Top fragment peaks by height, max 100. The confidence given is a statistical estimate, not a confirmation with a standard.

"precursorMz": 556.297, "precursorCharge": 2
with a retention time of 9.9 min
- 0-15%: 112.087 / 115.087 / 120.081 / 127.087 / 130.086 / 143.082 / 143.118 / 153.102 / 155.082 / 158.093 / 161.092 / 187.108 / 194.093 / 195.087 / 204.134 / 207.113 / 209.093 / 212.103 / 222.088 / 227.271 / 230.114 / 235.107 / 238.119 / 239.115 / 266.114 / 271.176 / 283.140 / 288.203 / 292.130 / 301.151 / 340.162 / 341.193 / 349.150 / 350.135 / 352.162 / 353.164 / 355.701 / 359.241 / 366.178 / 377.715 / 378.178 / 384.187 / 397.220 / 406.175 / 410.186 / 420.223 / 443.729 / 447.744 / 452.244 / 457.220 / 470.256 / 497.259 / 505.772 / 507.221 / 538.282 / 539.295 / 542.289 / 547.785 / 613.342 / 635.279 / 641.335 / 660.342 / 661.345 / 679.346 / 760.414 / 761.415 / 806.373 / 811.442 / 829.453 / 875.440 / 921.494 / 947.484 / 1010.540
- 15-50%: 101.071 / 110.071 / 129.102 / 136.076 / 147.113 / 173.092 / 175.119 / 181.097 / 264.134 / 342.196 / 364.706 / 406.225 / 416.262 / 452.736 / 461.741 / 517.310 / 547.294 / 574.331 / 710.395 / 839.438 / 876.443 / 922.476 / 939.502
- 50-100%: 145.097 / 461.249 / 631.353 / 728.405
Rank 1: TAQT[-18.0106]PGGTGALR 90%
Molecular formula: C46H78N16O16
Explained intensity: 61%
Backbone bonds with an ion: 11 of 11
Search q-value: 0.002
Precursor neutral mass: 1110.579 Da
Labelled peaks: 461.249 [y10-18^2] | 631.353 [y7] | 145.097 [a2] | 728.405 [y8] | 175.119 [y1] | 461.741 [y10-17^2] | 939.502 [y10] | 406.225 [y9^2] | 922.476 [y10-17] | 574.331 [y6] | 101.071 [imm Q] | 364.706 [y8^2] | 173.092 [b2] | 416.262 [y4] | 710.395 [y8-18] | 517.310 [y5] | 547.294 [p-18^2] | 181.097 [int T[-18.0106]P] | 283.140 [b3-18] | 811.442 [y9] | 158.093 [y1-17] | 497.259 [y11-17^2] | 613.342 [y7-18] | 547.785 [p-17^2] | 212.103 [int QT[-18.0106]] | 355.701 [y8-18^2] | 155.082 [b2-18] | 921.494 [y10-18] | 470.256 [y10^2] | 153.102 [int T[-18.0106]P-28] | 238.119 [int T[-18.0106]PG] | 288.203 [y2] | 271.176 [y2-17] | 301.151 [b3] | 397.220 [y9-18^2] | 230.114 [int TGA] | 366.178 [b4-18] | 806.373 [b10-18] | 359.241 [y3] | 505.772 [y11^2] | 1010.540 [y11] | 194.093 [int QT[-18.0106]-18] | 384.187 [b4] | 112.087 [imm R-17]

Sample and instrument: Digestion protease: trypsin. Fragmentation was carried out by HCD.